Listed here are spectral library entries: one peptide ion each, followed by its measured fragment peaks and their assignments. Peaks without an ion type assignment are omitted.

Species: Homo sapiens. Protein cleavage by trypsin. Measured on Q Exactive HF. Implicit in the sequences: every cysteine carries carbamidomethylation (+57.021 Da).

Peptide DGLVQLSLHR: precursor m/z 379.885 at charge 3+
110.072 (20) [immonium H] 112.088 (7) [immonium R-NH3] 143.119 (22) [int GL-CO] 145.061 (22) [a2] 158.093 (10) [y1-NH3]
171.114 (9) [int GL] 173.056 (22) [b2] 173.129 (4) [int LS-CO] 175.120 (71) [y1] 200.141 (11) [int VQ-CO]
201.125 (7) [int LS] 213.136 (7) [y3^2] 228.136 (39) [int VQ] 229.136 (5) [int VQ isotope] 256.652 (10) [y4^2]
258.145 (9) [a3] 286.141 (20) [b3] 312.181 (36) [y2] 313.193 (9) [y5^2] 368.218 (34) [y6-H2O^2]
368.712 (53) [y6-NH3^2] 377.224 (8) [y6^2] 425.261 (24) [y3] 426.760 (11) [y7^2] 512.296 (89) [y4]
625.381 (100) [y5] 735.433 (7) [y6-H2O] 736.421 (17) [y6-NH3] 753.438 (35) [y6]
Estimated confidence: near certain

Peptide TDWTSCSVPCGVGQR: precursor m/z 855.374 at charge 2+
112.087 (3) [immonium R-NH3] 129.115 (2) [immonium R] 133.044 (8) [immonium C(cam)] 159.092 (41) [immonium W] 175.120 (21) [y1]
189.088 (4) [a2] 217.083 (4) [b2] 248.070 (2) [int SC] 260.141 (2) [int WT-CO] 288.134 (4) [int WT]
303.179 (3) [y2] 360.201 (8) [y3] 385.154 (2) [b3-H2O] 403.163 (7) [b3] 486.205 (2) [b4-H2O]
504.207 (5) [b4] 516.293 (5) [y5] 573.233 (3) [b5-H2O] 591.244 (2) [b5] 756.349 (6) [y7-NH3]
773.376 (100) [y7] 872.447 (8) [y8] 959.478 (20) [y9] 1119.509 (21) [y10] 1188.532 (4) [y11-H2O]
1206.541 (29) [y11] 1307.587 (18) [y12]
Estimated confidence: near certain

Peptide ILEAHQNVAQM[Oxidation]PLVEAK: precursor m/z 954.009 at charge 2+
110.072 (45) [immonium H] 129.103 (100) [y1-H2O] 147.114 (17) [y1] 199.183 (8) [a2] 218.152 (24) [y2]
227.178 (12) [b2] 329.184 (13) [y3-H2O] 347.194 (19) [y3] 356.219 (7) [b3] 446.265 (16) [y4]
536.325 (14) [a5] 552.795 (9) [b10^2] 564.322 (14) [b5] 626.317 (19) [b11^2] 656.402 (34) [y6]
692.376 (19) [b6] 708.885 (12) [y13-CH4SO^2] 739.442 (8) [y7-CH4SO] 740.879 (11) [y13^2] 806.433 (8) [b7]
905.483 (25) [b8] 922.013 (50) [prec-CH4SO^2] 938.540 (11) [y9-CH4SO] 976.528 (18) [b9] 1002.527 (11) [y9]
1104.596 (18) [b10] 1151.651 (12) [y11-CH4SO] 1251.615 (31) [b11] 1279.704 (8) [y12-CH4SO] 1326.669 (8) [y12-NH3]
1343.704 (12) [y12]
Estimated confidence: near certain